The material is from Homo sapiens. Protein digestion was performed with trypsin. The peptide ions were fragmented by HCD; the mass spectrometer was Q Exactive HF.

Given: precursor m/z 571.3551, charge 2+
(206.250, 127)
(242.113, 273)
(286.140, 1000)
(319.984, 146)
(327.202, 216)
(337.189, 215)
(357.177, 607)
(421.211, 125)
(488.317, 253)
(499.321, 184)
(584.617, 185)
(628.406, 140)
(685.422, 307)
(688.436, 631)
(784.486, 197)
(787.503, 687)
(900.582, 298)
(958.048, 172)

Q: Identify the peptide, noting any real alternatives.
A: SGPLVK[Lactyl]SLLR
Posterior probability: 0.90
Alternative assignments: none in contention

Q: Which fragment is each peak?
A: 242.11 [b3], 337.19 [b4-H2O], 488.32 [y4], 499.32 [y8^2], 688.44 [y5], 787.50 [y6], 900.58 [y7]

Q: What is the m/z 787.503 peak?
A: m/z 787.503 = y6; the last 6 residues (VKSLLR), charge 1+.